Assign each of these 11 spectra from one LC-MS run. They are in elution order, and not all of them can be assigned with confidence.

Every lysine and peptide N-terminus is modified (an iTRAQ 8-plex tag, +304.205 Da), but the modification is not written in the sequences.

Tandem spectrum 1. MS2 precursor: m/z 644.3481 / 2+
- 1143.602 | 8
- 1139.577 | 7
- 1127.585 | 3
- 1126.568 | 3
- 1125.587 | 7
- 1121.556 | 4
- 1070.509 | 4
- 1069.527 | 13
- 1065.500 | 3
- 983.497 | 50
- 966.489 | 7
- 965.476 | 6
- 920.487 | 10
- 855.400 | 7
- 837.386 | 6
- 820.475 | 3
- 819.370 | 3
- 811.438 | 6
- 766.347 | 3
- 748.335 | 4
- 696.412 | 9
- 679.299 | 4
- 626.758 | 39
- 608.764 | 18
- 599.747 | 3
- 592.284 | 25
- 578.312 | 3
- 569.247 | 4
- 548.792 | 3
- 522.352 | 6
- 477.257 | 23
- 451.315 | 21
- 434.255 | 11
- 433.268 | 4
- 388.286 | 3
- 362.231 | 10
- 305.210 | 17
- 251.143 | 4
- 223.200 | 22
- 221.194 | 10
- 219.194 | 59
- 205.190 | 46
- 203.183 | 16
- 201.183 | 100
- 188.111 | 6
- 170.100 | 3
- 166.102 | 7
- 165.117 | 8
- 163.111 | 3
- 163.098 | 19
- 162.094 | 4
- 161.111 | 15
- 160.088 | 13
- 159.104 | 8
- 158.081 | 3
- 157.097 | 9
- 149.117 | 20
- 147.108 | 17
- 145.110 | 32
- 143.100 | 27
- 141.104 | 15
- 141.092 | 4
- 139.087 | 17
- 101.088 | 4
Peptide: GDDSSAK (strong)
Calculated mass: 1286.6928 Da
Precursor mass error: -8.6 ppm
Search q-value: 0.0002
Labelled peaks:
cleaved tag 305.210
b1 362.231
y1 451.315
b2 477.257
y2 522.352
b3 592.284
y4 696.412
b5-H2O 748.335
b5 766.347
y5 811.438
b6-H2O 819.370
b6 837.386

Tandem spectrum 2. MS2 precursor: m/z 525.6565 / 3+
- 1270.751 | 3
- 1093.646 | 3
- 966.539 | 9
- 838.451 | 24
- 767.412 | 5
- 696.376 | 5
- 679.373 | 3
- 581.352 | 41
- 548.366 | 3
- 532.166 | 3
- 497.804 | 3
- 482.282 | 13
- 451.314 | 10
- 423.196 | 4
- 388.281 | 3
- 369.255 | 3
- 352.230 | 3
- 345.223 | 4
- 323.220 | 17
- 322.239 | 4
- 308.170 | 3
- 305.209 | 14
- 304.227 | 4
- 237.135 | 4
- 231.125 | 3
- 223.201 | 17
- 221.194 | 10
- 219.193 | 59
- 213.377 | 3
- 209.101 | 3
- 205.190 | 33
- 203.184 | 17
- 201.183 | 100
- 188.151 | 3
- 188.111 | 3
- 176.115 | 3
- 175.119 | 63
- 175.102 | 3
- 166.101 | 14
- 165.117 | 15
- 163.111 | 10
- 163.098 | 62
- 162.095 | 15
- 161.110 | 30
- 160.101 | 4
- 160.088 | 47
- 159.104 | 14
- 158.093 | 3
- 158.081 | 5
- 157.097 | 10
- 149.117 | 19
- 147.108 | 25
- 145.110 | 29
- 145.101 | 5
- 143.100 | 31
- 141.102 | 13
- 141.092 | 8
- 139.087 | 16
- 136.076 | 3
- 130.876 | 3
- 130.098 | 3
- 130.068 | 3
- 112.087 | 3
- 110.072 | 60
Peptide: KAADVHAVR (very strong)
Calculated mass: 1573.9514 Da
Precursor mass error: -2.4 ppm
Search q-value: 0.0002
Labelled peaks:
immonium H 110.072
immonium R-NH3 112.087
y1-NH3 158.093
y1 175.119
cleaved tag 305.209
VHA internal 308.170
y3 345.223
b1^2 369.255
ADVH internal 423.196
y4 482.282
b4^2 497.804
y5 581.352
y6 696.376
y7 767.412
y8 838.451

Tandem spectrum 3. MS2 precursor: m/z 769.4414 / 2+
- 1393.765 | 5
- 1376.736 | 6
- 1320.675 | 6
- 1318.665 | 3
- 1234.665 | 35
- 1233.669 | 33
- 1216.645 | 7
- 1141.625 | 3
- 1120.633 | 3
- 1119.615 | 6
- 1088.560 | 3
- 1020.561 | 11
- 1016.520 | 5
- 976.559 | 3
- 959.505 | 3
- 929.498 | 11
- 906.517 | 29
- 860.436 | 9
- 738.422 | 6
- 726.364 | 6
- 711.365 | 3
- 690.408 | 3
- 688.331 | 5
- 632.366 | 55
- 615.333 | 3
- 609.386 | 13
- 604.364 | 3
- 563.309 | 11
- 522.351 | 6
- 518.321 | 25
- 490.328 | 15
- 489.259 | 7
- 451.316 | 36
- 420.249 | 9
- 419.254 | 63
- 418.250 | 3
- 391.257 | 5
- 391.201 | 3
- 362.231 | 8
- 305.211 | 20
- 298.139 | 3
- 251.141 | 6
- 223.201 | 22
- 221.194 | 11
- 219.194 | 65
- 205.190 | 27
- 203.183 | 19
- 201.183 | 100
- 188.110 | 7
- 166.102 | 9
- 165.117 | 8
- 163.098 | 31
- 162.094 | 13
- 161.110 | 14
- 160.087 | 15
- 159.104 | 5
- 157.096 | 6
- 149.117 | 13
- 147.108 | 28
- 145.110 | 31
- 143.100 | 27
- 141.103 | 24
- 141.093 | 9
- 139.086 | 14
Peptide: NVNPAESAK (very strong)
Calculated mass: 1536.8721 Da
Precursor mass error: -2.5 ppm
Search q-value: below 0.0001
Labelled peaks:
PAE internal 298.139
cleaved tag 305.211
a1 391.257
b1 419.254
y1 451.316
a2 490.328
b2 518.321
y2 522.351
a3 604.364
y3 609.386
b3-NH3 615.333
b3 632.366
y4 738.422
y6 906.517
b6 929.498
b7 1016.520
y7 1020.561
y8 1119.615
Apparently also in the isolation window: GGGSPAEVEK (2+, m/z 769.93): b4 563.309, b7 860.436, b8 959.505, y6 976.559

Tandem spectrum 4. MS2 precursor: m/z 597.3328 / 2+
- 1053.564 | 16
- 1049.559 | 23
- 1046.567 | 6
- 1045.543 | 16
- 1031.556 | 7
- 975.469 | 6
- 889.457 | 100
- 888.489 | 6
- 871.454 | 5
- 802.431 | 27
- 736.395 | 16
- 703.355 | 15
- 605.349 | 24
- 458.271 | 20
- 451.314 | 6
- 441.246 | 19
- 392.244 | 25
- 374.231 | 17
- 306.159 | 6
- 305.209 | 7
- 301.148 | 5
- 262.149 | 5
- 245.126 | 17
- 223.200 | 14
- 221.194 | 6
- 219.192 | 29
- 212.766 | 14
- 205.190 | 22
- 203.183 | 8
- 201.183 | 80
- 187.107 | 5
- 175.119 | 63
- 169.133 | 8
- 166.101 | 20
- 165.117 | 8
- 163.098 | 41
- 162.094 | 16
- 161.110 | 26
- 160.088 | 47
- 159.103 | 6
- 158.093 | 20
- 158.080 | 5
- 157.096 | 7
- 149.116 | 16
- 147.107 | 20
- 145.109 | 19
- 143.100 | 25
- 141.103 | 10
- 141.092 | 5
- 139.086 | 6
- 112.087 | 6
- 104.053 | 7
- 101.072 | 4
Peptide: SVNMPVSR (very strong)
Calculated mass: 1192.6541 Da
Precursor mass error: -2.6 ppm
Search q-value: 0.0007
Labelled peaks:
immonium M 104.053
immonium R-NH3 112.087
y1-NH3 158.093
y1 175.119
y2-NH3 245.126
y2 262.149
b1 392.244
y4-NH3 441.246
y4 458.271
b3 605.349
y6 703.355
b4 736.395

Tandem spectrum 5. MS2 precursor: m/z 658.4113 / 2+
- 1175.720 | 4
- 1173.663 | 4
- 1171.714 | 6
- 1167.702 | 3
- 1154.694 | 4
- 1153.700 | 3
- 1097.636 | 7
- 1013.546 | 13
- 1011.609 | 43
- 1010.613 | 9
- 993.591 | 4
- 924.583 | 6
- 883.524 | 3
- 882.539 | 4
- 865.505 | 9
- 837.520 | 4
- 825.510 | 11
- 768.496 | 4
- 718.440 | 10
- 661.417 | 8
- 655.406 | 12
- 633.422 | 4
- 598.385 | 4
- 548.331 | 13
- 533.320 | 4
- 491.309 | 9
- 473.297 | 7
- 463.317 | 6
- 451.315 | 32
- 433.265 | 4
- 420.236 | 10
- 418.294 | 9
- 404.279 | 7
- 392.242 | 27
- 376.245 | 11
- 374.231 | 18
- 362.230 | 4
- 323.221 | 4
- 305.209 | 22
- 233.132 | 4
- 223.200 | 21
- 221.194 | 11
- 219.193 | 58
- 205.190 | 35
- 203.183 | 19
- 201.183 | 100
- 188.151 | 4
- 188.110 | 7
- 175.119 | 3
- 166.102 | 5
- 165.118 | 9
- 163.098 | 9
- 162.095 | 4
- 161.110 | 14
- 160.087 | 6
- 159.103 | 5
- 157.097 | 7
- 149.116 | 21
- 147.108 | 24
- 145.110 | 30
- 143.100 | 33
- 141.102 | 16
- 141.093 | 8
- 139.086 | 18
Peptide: SVGLGFK (very strong)
Calculated mass: 1314.8121 Da
Precursor mass error: -3.1 ppm
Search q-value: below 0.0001
Labelled peaks:
cleaved tag 305.209
b1 392.242
y1 451.315
a2 463.317
b2-H2O 473.297
b2 491.309
b3 548.331
y2 598.385
a4 633.422
y3 655.406
b4 661.417
b5 718.440
y4 768.496
y5 825.510
b6 865.505
y6 924.583

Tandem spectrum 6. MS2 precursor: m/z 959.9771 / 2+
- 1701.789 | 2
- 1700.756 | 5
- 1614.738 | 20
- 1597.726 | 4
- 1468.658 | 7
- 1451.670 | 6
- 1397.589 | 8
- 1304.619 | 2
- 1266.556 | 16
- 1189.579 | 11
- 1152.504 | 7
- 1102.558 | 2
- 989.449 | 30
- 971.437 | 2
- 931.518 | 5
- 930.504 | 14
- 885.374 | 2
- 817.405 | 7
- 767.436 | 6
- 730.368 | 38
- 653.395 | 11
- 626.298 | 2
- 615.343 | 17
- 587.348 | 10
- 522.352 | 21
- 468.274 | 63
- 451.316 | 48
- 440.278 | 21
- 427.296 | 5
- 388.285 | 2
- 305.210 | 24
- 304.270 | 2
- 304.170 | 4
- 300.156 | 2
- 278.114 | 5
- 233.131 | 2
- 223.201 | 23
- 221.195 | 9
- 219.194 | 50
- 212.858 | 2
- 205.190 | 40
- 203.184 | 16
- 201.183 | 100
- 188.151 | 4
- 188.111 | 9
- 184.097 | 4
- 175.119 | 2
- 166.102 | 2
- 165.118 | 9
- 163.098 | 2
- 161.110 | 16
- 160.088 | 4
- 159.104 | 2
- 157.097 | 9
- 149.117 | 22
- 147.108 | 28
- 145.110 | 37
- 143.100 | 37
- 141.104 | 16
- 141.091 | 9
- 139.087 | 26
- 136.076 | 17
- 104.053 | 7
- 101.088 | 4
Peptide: YFDSGDYNMAK (very strong)
Calculated mass: 1917.9392 Da
Precursor mass error: +0.2 ppm
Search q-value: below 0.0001
Labelled peaks:
immonium M 104.053
immonium Y 136.076
cleaved tag 305.210
a1 440.278
y1 451.316
b1 468.274
y2 522.352
a2 587.348
b2 615.343
y3 653.395
b3 730.368
y4 767.436
b4 817.405
y5 930.504
b6-H2O 971.437
b6 989.449
y7 1102.558
b7 1152.504
y8 1189.579
b8 1266.556
y9 1304.619
b9 1397.589
y10 1451.670

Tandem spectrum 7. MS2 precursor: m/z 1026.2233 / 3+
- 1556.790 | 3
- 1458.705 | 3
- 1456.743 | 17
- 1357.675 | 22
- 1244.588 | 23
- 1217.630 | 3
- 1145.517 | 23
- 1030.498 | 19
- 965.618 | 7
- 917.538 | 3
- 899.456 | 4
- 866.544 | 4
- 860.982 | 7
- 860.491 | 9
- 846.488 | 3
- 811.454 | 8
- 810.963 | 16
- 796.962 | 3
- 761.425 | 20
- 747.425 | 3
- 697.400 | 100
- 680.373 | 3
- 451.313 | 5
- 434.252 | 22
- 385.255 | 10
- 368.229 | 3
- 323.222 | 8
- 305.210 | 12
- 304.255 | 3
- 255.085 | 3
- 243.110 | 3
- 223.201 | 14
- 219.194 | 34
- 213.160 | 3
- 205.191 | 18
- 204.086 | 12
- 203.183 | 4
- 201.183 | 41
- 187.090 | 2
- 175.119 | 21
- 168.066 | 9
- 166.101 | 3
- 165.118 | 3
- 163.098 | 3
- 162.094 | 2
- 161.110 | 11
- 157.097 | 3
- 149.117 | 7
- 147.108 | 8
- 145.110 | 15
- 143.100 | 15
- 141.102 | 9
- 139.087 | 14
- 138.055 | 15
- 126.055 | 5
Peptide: EKVGEQNQVVIVDMSDPTNPIR (very strong)
Calculated mass: 3075.6484 Da
Precursor mass error: -0.1 ppm
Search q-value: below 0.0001
Labelled peaks:
VG internal 157.097
y1 175.119
VI internal 213.160
QN internal 243.110
cleaved tag 305.210
y3-NH3 368.229
y3 385.255
b1 434.252
y6-NH3 680.373
y6 697.400
b8^2 761.425
b9^2 810.963
b10^2 860.491
b2 866.544
y8 899.456
b3 965.618
y9 1030.498
y10 1145.517
y11 1244.588
y12 1357.675
y13 1456.743

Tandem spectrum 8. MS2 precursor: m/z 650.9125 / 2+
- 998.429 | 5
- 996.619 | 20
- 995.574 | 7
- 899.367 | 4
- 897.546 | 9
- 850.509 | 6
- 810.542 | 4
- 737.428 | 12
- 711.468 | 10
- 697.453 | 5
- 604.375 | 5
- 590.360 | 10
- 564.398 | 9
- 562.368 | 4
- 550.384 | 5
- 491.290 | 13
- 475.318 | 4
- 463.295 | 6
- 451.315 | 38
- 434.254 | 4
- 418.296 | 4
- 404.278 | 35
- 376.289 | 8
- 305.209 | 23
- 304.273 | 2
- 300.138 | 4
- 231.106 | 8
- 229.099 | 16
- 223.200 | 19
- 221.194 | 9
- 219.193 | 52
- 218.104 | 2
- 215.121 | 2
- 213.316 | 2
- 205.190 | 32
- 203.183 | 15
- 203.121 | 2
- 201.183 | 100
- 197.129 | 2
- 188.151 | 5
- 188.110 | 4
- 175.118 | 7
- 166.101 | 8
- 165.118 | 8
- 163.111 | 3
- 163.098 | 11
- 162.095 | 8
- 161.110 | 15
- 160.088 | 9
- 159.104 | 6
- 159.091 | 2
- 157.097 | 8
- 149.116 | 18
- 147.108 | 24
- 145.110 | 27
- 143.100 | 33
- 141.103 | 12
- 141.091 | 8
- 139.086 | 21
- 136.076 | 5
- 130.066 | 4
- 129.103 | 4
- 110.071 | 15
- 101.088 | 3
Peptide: unknown

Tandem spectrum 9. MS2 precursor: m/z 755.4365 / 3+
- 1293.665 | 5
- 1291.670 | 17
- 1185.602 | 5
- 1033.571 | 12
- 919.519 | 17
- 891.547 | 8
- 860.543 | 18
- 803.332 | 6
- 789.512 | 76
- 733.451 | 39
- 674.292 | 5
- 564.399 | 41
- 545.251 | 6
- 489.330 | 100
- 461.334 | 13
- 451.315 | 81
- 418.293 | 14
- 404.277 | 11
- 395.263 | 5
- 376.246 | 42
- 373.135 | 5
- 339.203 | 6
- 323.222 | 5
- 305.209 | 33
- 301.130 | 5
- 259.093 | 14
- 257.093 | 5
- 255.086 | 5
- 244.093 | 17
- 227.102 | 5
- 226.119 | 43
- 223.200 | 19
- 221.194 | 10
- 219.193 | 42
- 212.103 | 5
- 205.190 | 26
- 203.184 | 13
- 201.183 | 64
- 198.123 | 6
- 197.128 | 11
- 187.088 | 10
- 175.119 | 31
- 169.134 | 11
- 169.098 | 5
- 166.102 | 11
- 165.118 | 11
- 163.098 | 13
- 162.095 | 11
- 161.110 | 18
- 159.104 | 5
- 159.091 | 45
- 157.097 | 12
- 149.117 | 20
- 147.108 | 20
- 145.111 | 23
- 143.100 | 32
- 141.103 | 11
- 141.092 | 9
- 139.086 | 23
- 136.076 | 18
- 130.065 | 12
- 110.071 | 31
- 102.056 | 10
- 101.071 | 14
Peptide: ALPFWNEEIAPQIK (very strong)
Calculated mass: 2263.2826 Da
Precursor mass error: +2.2 ppm
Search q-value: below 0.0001
Labelled peaks:
immonium Q 101.071
immonium E 102.056
AP-CO internal 141.103
immonium W 159.091
AP internal 169.098
PQ-CO internal 198.123
PQ internal 226.119
NE internal 244.093
EE internal 259.093
WN internal 301.130
cleaved tag 305.209
PQI internal 339.203
NEE internal 373.135
b1 376.246
y4^2 395.263
y1 451.315
a2 461.334
b2 489.330
PFWN internal 545.251
y2 564.399
PFWNE internal 674.292
b4 733.451
y4 789.512
PFWNEE internal 803.332
y5 860.543
b5 919.519
b6 1033.571
b8 1291.670

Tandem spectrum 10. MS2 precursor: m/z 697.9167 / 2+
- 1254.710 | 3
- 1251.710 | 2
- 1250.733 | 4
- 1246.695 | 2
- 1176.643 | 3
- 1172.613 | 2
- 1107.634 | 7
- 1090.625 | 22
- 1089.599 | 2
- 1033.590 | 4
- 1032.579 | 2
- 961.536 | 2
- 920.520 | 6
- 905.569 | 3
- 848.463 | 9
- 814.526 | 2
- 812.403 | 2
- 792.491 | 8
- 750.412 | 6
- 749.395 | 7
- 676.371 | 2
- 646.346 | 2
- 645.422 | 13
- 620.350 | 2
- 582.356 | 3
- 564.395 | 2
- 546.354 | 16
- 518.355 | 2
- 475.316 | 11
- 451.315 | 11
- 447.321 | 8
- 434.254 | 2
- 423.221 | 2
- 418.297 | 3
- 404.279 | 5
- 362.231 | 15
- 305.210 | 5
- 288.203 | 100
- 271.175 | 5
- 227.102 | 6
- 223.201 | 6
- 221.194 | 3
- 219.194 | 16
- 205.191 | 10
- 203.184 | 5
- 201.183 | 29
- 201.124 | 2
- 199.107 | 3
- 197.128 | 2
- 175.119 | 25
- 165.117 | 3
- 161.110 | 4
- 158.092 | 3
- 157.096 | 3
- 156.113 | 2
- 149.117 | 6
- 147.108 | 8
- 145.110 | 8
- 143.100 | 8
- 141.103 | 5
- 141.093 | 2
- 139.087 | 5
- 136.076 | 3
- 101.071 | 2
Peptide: GLAVFISDIR (very strong)
Calculated mass: 1393.8236 Da
Precursor mass error: -3.4 ppm
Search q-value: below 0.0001
Labelled peaks:
y1-NH3 158.092
y1 175.119
IS internal 201.124
y2-NH3 271.175
y2 288.203
cleaved tag 305.210
b1 362.231
a2 447.321
b2 475.316
a3 518.355
b3 546.354
b4 645.422
y6 750.412
b5 792.491
b6 905.569
y8 920.520
y9 1033.590
b8 1107.634

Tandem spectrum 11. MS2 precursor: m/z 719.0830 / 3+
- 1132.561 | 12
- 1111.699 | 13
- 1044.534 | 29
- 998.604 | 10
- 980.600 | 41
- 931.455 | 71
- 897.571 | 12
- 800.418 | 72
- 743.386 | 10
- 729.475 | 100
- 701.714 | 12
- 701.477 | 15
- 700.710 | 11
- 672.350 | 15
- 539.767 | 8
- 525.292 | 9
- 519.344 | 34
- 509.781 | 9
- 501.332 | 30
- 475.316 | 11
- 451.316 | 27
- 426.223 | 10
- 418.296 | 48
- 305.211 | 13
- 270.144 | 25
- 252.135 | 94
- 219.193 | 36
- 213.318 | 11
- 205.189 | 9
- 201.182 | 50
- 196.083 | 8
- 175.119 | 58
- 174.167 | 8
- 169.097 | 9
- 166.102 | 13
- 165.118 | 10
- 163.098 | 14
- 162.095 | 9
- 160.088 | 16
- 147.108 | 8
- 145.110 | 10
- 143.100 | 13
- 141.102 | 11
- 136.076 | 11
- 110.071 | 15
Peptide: LTPLPATLIMGAFVNHR (very strong)
Calculated mass: 2154.2290 Da
Precursor mass error: -0.9 ppm
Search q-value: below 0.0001
Labelled peaks:
immonium H 110.071
PA-CO internal 141.102
PA internal 169.097
y1 175.119
PAT-H2O internal 252.135
PAT internal 270.144
cleaved tag 305.211
b1 418.296
y3 426.223
b2-H2O 501.332
b2 519.344
y4 525.292
y5 672.350
b4 729.475
y6 743.386
y7 800.418
b6 897.571
y8 931.455
b7-H2O 980.600
b7 998.604
y9 1044.534
b8 1111.699

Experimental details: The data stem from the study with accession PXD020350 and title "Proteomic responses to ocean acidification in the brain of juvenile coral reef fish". The sample was prepared from Acanthochromis polyacanthus. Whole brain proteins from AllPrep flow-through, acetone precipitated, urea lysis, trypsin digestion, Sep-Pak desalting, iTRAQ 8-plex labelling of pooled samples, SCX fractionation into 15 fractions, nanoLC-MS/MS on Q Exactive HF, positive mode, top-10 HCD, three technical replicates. Recorded for this sample: material: whole brain; time: juvenile, 5 weeks old; extract: protein, tryptic peptides, SCX fractionated; mixed channels: control and elevated CO2 (short-term, long-term, inter-generational) for sensitive and tolerant parental phenotypes. Enzymatic digestion was performed using trypsin. Instrument | Q Exactive HF.